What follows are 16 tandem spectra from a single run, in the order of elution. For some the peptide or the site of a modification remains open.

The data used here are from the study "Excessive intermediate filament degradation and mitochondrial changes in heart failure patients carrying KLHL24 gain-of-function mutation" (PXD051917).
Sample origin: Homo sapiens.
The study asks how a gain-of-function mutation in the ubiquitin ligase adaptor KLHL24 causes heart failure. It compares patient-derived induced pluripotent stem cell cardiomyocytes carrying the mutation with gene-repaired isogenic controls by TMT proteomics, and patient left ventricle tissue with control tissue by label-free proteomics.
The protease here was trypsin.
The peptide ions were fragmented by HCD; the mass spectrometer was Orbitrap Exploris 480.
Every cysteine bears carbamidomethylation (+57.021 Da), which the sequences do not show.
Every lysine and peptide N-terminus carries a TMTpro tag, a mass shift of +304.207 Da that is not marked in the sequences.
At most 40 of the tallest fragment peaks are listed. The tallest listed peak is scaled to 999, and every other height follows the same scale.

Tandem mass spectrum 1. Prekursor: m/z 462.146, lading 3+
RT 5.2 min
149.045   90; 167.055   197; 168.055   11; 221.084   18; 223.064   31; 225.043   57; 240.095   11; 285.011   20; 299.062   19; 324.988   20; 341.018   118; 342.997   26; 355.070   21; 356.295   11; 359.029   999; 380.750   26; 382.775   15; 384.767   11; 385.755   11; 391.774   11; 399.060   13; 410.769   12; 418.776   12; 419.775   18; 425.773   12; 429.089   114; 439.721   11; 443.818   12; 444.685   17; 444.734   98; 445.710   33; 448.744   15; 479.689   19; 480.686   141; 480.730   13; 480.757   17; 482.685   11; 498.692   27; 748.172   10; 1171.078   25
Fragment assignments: no assignments
Sequence: unidentified

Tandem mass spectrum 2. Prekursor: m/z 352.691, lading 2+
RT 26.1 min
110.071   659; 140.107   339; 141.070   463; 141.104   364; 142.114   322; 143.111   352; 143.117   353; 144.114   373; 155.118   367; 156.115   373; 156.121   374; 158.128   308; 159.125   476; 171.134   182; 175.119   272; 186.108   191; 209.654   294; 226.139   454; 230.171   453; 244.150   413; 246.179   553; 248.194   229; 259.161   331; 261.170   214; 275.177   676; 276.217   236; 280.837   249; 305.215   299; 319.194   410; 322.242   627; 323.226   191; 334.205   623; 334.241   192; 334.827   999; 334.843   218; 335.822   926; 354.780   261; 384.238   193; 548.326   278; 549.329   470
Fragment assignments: no assignments
Sequence: none found

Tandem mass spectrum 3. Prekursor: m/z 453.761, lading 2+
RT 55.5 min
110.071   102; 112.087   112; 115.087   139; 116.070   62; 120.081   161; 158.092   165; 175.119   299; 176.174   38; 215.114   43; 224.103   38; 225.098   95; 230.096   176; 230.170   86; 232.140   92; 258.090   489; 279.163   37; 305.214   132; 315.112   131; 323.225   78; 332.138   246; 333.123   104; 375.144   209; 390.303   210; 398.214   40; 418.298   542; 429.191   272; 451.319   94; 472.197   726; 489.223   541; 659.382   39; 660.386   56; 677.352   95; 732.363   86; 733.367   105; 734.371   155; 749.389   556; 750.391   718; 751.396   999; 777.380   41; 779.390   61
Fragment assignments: no assignments
Sequence: not identified

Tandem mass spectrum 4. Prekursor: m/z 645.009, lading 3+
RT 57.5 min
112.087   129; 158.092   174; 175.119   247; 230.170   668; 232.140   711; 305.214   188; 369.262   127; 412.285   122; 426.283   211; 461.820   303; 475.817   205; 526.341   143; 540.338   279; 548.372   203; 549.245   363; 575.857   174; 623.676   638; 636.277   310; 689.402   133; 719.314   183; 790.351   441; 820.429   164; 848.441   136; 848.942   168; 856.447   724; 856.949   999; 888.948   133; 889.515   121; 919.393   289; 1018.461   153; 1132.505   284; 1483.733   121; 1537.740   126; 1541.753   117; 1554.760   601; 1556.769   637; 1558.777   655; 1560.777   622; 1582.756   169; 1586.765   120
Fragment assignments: {"232.140": "y2", "623.676": "prec-CH4SO(3+)", "790.351": "y8-CH4SO", "549.245": "y5", "636.277": "y6", "919.393": "y9-CH4SO", "1132.505": "y11-CH4SO", "540.338": "b4(2+)", "175.119": "y1", "426.283": "b2(2+)", "475.817": "b3(2+)", "305.214": "intact tag", "719.314": "y7-CH4SO", "158.092": "y1-NH3", "575.857": "b5(2+)", "1018.461": "y10-CH4SO", "112.087": "imm R-NH3", "369.262": "b1(2+)"}
Sequence: KNVEAM(ox)SGMEGR
Confidence: 0.99
Modifications: oxidation on M6
Residues the ladder does not order: G8-E10

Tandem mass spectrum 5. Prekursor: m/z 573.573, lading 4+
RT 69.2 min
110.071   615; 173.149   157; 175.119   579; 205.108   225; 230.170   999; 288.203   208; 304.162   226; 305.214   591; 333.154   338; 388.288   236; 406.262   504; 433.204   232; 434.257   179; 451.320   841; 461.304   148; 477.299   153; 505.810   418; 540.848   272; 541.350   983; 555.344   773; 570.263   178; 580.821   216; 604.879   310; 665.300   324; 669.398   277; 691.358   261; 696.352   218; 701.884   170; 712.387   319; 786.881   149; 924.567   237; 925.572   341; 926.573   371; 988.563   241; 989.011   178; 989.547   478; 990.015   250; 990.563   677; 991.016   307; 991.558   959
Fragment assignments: no assignments
Sequence: none found

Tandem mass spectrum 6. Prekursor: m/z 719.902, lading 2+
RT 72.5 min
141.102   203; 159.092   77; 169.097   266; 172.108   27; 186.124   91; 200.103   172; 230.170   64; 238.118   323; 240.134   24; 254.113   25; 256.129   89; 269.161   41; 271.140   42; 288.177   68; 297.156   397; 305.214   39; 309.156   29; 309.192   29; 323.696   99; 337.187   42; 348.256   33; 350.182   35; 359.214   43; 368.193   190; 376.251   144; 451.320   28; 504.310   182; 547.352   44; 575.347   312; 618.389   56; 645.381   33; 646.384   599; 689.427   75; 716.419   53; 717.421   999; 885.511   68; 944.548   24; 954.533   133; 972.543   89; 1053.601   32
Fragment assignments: no assignments
Sequence: unknown

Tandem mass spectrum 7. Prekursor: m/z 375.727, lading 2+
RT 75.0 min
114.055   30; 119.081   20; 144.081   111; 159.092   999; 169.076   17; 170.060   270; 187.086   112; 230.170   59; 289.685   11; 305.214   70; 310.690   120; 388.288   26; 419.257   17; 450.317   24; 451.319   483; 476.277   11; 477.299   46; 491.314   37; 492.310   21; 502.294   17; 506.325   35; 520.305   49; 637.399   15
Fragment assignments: no assignments
Sequence: not identified

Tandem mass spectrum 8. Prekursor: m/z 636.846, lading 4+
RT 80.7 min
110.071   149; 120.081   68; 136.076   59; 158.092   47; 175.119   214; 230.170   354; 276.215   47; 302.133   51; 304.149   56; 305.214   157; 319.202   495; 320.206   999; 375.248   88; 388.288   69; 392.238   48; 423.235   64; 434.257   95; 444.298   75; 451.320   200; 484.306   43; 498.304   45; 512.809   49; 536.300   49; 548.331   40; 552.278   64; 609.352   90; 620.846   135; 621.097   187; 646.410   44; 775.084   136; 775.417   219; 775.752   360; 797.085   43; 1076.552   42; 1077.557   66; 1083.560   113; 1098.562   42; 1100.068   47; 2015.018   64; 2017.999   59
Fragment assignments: {"175.119": "y1", "621.097": "prec-CH4SO(4+)+i", "305.214": "intact tag", "620.846": "prec-CH4SO(4+)", "434.257": "b1", "120.081": "imm F", "423.235": "y3", "552.278": "y4", "158.092": "y1-NH3", "498.304": "b3(2+)"}
Sequence: EKEMASM(ox)KEEFTR
Confidence: 0.45
Alternative assignments: EKEM(ox)ASMKEEFTR - 0.40

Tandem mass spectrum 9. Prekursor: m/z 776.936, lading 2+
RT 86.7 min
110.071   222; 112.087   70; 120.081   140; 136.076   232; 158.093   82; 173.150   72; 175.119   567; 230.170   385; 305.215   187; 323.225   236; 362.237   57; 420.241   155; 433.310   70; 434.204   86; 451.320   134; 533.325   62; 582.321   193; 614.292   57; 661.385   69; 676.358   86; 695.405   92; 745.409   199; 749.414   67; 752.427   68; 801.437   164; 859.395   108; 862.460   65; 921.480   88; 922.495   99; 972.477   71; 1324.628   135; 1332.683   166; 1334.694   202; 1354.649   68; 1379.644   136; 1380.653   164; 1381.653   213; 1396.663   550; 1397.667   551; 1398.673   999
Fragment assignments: no assignments
Sequence: not identified
Part of the spectrum fits: GGYIGSTYFER/2 at m/z 777.40, with y1 175.119, b3 582.321, y4 614.292, b4 695.405, b5 752.427, y7 859.395, y8 972.477

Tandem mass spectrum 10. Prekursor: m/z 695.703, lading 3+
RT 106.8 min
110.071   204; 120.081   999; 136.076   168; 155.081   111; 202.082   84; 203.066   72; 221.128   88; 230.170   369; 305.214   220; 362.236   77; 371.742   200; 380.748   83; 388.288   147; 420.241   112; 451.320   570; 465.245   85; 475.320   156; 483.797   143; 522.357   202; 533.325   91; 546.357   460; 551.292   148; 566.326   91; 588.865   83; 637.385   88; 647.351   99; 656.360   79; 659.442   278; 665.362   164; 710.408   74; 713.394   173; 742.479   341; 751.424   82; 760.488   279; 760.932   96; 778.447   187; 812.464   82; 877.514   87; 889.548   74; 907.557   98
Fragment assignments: no assignments
Sequence: no confident match

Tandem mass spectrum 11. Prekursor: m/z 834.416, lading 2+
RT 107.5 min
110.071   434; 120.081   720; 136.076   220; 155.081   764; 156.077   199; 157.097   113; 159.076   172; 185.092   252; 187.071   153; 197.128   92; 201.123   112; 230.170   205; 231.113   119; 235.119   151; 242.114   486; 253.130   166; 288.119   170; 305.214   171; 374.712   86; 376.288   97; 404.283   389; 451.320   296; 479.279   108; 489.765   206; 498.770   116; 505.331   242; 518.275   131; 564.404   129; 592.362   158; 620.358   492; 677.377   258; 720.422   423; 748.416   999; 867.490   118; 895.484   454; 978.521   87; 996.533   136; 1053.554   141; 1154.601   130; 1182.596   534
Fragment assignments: no assignments
Sequence: no reliable match

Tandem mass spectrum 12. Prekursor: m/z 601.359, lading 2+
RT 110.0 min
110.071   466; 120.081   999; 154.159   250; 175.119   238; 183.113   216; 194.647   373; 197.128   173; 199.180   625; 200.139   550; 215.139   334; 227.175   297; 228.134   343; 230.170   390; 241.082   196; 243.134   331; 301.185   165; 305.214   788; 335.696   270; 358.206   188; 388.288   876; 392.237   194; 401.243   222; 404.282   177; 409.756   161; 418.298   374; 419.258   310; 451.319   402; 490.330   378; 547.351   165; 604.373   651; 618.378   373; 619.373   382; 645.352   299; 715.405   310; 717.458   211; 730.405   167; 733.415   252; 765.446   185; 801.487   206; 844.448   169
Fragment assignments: no assignments
Sequence: none found

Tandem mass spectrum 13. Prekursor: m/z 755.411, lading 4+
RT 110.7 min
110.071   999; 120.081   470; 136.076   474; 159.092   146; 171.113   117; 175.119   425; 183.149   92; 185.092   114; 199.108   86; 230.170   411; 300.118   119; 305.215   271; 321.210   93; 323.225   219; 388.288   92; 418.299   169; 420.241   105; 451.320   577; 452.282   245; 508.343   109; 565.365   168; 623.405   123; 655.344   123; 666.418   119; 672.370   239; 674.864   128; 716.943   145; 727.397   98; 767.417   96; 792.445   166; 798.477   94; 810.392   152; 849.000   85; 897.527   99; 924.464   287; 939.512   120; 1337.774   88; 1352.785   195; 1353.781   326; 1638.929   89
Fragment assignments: no assignments
Sequence: not identified

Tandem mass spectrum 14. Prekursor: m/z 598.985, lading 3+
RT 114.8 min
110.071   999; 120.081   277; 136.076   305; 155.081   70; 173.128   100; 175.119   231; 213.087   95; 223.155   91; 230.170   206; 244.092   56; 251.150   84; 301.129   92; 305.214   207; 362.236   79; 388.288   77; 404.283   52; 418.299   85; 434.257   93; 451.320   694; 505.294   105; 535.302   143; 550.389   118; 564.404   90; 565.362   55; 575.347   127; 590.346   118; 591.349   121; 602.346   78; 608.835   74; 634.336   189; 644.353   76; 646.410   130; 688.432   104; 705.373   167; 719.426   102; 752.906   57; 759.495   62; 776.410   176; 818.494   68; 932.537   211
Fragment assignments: {"175.119": "y1", "305.214": "intact tag", "590.346": "b3", "362.236": "b1"}
Sequence: GLDMETDRERLR
Confidence: 0.25

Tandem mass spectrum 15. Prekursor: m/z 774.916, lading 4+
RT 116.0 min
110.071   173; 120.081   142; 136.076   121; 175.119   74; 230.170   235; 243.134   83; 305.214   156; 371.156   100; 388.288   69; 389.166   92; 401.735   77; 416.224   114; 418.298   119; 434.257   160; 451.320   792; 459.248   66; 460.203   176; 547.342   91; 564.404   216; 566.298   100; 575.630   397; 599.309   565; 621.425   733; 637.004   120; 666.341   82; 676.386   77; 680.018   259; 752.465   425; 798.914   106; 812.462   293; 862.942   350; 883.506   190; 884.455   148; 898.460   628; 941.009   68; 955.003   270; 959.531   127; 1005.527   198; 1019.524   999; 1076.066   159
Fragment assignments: no assignments
Sequence: not identified

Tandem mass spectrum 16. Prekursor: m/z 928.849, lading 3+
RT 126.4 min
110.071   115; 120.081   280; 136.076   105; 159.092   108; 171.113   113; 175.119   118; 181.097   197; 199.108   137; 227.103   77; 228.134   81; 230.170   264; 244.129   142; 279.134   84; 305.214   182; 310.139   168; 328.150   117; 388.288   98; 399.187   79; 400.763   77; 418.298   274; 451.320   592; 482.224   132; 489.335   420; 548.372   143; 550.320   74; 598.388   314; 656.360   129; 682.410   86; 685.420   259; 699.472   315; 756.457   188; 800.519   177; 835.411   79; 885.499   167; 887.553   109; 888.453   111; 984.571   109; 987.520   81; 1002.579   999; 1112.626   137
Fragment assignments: no assignments
Sequence: no peptide assigned